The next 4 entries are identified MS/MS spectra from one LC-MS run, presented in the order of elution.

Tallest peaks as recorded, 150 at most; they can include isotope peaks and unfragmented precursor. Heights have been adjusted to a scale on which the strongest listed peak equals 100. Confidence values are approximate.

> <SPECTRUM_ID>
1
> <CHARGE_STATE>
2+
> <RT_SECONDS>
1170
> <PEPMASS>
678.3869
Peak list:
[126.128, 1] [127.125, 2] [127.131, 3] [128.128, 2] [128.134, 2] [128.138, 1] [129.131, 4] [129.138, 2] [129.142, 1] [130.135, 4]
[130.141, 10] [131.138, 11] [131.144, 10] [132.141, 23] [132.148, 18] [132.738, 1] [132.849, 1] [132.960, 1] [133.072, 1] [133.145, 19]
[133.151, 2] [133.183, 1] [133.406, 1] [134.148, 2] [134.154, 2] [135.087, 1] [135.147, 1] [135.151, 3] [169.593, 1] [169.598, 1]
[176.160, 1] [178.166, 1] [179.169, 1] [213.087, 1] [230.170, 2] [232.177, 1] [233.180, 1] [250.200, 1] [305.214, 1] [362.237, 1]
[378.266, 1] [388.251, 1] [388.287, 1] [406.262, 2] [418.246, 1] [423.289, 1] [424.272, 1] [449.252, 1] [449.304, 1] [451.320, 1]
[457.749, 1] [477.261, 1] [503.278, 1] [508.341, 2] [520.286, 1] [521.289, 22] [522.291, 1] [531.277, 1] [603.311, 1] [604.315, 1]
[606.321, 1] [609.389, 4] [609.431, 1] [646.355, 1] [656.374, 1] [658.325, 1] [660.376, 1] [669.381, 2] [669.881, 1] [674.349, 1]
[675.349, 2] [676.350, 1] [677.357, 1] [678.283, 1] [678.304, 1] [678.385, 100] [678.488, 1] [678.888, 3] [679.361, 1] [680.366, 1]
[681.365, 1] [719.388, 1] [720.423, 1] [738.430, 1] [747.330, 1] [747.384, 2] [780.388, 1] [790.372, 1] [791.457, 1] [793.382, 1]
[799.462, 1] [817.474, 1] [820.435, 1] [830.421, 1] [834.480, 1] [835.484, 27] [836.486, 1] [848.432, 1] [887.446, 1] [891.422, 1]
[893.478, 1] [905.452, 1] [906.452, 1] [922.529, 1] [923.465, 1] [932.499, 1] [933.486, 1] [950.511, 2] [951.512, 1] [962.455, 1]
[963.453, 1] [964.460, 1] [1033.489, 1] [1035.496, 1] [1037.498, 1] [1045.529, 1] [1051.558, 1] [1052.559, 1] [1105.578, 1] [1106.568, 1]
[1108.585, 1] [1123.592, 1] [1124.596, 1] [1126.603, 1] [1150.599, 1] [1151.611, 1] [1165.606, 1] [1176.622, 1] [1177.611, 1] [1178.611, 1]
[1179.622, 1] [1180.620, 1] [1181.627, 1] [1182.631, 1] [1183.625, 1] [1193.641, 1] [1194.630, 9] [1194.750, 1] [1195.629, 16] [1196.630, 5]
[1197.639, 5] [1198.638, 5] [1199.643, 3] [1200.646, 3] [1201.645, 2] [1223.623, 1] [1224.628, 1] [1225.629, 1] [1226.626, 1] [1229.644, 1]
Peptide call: (tmtpro)-TDPETGK(tmtpro), 99%
Modifications: a TMTpro tag on the N-terminus and a TMTpro tag on K7 | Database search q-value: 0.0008
Fragment ions: 451.320 y1+ +K(tmtpro), 508.341 y2+ +G, 609.389 y3+ +T, 738.430 y4+ +E, 835.484 y5+ +P, 418.246 y5++, 950.511 y6+ +D, 406.262 b1+ +(tmtpro)-T, 521.289 b2+ +D, 747.384 b4+ +PE, 848.432 b5+ +T, 905.452 b6+ +G, 720.423 y4-H2O+, 817.474 y5-H2O+, 932.499 y6-H2O+, 933.486 y6-NH3+, 503.278 b2-H2O+, 830.421 b5-H2O+, 887.446 b6-H2O+, 378.266 a1+, 719.388 a4+, 820.435 a5+, 669.381 p-H2O++, 678.385 p++, 213.087 internal DP, 305.214 whole tag, 126.128 tag reporter, 127.125 tag reporter, 127.131 tag reporter, 128.128 tag reporter, 128.134 tag reporter, 128.138 tag reporter, 129.131 tag reporter, 129.138 tag reporter, 129.142 tag reporter, 130.135 tag reporter, 130.141 tag reporter, 131.138 tag reporter, 131.144 tag reporter, 132.141 tag reporter, 132.148 tag reporter, 133.145 tag reporter, 133.151 tag reporter, 134.148 tag reporter, 134.154 tag reporter, 135.147 tag reporter, 135.151 tag reporter, 522.291 b2+ iso1, 669.881 p-H2O++ iso1, 678.888 p++ iso1, 836.486 y5+ iso1, 906.452 b6+ iso1, 951.512 y6+ iso1

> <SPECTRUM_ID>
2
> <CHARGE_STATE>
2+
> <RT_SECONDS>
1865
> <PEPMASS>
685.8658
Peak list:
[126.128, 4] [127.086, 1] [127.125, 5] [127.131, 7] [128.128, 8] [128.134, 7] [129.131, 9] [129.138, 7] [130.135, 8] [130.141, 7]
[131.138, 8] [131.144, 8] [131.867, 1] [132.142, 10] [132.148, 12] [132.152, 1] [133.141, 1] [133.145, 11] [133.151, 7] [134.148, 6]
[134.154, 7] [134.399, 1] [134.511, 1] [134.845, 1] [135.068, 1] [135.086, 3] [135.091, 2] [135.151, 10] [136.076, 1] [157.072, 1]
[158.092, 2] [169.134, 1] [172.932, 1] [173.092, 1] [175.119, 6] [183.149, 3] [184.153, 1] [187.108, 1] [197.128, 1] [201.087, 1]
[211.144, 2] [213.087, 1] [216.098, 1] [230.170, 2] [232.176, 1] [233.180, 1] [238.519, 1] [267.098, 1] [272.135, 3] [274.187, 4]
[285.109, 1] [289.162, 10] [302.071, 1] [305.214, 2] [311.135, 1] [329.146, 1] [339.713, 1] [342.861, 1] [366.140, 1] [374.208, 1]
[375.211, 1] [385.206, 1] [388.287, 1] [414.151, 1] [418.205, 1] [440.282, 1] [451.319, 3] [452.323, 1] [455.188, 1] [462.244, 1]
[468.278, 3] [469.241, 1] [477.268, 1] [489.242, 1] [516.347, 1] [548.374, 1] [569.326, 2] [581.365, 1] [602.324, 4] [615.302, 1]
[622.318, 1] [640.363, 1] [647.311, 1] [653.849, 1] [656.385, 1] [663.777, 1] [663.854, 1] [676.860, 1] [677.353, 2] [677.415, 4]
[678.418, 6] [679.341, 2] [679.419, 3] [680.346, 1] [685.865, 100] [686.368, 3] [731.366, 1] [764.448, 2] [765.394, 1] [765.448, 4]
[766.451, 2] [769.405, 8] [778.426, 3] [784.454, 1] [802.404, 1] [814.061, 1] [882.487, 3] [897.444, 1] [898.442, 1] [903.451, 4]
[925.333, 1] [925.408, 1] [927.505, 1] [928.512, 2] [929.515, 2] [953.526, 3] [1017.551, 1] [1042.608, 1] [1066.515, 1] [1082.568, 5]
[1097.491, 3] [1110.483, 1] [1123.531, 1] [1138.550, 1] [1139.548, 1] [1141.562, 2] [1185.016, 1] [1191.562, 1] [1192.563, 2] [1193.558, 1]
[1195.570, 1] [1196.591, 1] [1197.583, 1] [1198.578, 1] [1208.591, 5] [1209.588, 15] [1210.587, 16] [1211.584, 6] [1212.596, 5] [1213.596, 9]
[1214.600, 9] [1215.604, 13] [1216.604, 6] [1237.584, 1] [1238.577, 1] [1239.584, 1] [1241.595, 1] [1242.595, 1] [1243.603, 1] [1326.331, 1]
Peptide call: (tmtpro)-YTAEIAENR, 99%
Modifications: a TMTpro tag on the N-terminus | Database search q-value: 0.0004
Fragment ions: 175.119 y1+ +R, 289.162 y2+ +N, 418.205 y3+ +E, 489.242 y4+ +A, 602.324 y5+ +I, 731.366 y6+ +E, 802.404 y7+ +A, 903.451 y8+ +T, 468.278 b1+ +(tmtpro)-Y, 569.326 b2+ +T, 640.363 b3+ +A, 769.405 b4+ +E, 882.487 b5+ +I, 953.526 b6+ +A, 1082.568 b7+ +E, 158.092 y1-NH3+, 272.135 y2-NH3+, 440.282 a1+, 676.860 p-H2O++, 677.353 p-NH3++, 685.865 p++, 385.206 internal AEIA, 136.076 imm Y, 305.214 whole tag, 126.128 tag reporter, 127.125 tag reporter, 127.131 tag reporter, 128.128 tag reporter, 128.134 tag reporter, 129.131 tag reporter, 129.138 tag reporter, 130.135 tag reporter, 130.141 tag reporter, 131.138 tag reporter, 131.144 tag reporter, 132.142 tag reporter, 132.148 tag reporter, 132.152 tag reporter, 133.141 tag reporter, 133.145 tag reporter, 133.151 tag reporter, 134.148 tag reporter, 134.154 tag reporter, 135.151 tag reporter, 686.368 p++ iso1

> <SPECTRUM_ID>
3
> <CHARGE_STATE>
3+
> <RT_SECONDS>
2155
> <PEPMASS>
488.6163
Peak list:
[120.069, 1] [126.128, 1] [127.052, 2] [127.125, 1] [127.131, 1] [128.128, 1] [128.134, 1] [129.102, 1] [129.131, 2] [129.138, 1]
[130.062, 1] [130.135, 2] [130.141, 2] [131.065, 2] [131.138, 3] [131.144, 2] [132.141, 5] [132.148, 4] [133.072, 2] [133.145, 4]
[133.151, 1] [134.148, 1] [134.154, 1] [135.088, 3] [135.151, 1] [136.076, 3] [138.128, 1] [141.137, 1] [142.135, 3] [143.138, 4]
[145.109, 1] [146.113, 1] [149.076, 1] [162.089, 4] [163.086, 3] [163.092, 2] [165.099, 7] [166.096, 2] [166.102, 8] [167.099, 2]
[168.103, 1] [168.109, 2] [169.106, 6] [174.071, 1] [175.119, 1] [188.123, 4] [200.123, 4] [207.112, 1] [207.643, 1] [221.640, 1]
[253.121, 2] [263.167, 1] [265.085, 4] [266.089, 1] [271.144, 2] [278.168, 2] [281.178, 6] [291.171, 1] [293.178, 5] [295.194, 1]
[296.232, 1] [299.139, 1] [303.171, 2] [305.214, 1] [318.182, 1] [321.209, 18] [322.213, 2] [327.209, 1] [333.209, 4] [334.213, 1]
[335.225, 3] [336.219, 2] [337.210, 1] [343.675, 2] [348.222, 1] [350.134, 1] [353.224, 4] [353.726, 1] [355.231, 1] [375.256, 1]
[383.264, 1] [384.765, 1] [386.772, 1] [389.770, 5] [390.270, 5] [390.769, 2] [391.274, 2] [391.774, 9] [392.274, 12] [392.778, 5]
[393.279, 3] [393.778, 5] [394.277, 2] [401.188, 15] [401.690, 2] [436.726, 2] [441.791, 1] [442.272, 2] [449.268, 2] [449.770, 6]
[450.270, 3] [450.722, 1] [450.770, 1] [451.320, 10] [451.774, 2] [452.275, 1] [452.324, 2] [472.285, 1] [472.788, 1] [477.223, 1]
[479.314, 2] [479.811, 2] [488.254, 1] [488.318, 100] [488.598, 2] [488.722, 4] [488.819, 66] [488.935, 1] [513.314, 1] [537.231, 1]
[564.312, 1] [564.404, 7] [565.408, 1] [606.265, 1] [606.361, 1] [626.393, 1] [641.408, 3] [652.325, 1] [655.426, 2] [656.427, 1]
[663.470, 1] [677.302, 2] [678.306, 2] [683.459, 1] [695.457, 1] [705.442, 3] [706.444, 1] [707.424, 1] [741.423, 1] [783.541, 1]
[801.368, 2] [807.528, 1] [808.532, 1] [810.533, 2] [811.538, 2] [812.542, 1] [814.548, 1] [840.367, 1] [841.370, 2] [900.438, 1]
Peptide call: (tmtpro)-HEDDVLK(tmtpro), 90%
Modifications: a TMTpro tag on the N-terminus and a TMTpro tag on K7 | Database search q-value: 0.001
Fragment ions: 451.320 y1+ +K(tmtpro), 564.404 y2+ +L, 663.470 y3+ +V, 442.272 b1+ +(tmtpro)-H, 221.640 b1++, 343.675 b3++ +ED, 801.368 b4+ +D, 401.188 b4++, 900.438 b5+ +V, 450.722 b5++, 305.214 whole tag, 126.128 tag reporter, 127.125 tag reporter, 127.131 tag reporter, 128.128 tag reporter, 128.134 tag reporter, 129.131 tag reporter, 129.138 tag reporter, 130.135 tag reporter, 130.141 tag reporter, 131.138 tag reporter, 131.144 tag reporter, 132.141 tag reporter, 132.148 tag reporter, 133.145 tag reporter, 133.151 tag reporter, 134.148 tag reporter, 134.154 tag reporter, 135.151 tag reporter, 401.690 b4++ iso1, 452.324 y1+ iso1, 565.408 y2+ iso1

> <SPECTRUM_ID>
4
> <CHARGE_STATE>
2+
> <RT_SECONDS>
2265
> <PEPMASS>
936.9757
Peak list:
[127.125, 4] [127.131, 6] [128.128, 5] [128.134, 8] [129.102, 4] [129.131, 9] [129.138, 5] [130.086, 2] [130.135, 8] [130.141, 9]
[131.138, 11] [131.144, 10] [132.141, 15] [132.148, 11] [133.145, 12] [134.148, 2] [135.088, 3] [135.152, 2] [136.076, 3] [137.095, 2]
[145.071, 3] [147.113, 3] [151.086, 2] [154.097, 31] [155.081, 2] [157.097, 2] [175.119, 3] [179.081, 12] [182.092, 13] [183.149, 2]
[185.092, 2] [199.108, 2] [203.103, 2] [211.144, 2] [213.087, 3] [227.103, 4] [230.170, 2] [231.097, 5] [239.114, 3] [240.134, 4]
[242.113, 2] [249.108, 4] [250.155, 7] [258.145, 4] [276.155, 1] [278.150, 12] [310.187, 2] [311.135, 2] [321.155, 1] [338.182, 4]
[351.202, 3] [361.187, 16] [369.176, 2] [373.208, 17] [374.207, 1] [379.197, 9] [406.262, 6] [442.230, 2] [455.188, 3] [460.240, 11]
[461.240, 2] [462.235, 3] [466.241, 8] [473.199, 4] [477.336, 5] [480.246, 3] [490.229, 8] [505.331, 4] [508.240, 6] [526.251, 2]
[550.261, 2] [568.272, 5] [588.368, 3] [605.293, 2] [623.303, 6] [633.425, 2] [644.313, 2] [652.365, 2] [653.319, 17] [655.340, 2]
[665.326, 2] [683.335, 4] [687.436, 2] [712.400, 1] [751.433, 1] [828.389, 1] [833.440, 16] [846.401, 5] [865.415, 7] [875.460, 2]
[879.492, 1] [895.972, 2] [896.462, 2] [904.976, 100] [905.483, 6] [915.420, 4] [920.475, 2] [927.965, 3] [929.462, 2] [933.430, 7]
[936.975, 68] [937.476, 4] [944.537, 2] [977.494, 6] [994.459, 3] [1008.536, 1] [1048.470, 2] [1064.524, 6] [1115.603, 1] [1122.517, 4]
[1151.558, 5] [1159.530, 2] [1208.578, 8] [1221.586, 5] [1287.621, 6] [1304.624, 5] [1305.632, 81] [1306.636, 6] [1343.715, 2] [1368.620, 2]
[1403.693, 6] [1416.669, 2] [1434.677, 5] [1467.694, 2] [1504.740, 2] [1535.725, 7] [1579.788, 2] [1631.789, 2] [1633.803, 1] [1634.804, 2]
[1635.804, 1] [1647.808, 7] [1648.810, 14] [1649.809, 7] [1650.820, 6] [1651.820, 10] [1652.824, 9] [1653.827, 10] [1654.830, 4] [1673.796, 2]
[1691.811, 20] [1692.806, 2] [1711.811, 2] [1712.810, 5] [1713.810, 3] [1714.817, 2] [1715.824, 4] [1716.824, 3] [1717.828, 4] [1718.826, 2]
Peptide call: (tmtpro)-TVM(ox)VQEGNVEGAYR, 90%
Modifications: a TMTpro tag on the N-terminus and oxidation on M3 | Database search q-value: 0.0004
Fragment ions: 175.119 y1+ +R, 338.182 y2+ +Y, 466.241 y4+ +GA, 865.415 y8+, 994.459 y9+ +E, 1122.517 y10+ +Q, 1221.586 y11+ +V, 1368.620 y12+ +M(ox), 1467.694 y13+ +V, 406.262 b1+ +(tmtpro)-T, 505.331 b2+ +V, 652.365 b3+ +M(ox), 751.433 b4+ +V, 879.492 b5+ +Q, 1008.536 b6+ +E, 321.155 y2-NH3+, 1304.624 y12-CH4SO+, 1403.693 y13-CH4SO+, 588.368 b3-CH4SO+, 687.436 b4-CH4SO+, 944.537 b6-CH4SO+, 1115.603 b8-CH4SO+, 1343.715 b10-CH4SO+, 477.336 a2+, 904.976 p-CH4SO++, 927.965 p-H2O++, 936.975 p++, 136.076 imm Y, 127.125 tag reporter, 127.131 tag reporter, 128.128 tag reporter, 128.134 tag reporter, 129.131 tag reporter, 129.138 tag reporter, 130.135 tag reporter, 130.141 tag reporter, 131.138 tag reporter, 131.144 tag reporter, 132.141 tag reporter, 132.148 tag reporter, 133.145 tag reporter, 134.148 tag reporter, 135.152 tag reporter, 905.483 p-CH4SO++ iso1, 937.476 p++ iso1

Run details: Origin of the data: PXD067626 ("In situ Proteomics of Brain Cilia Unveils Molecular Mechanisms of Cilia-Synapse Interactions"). Species: Mus musculus. Cleavage enzyme: trypsin. The fragments were produced by HCD.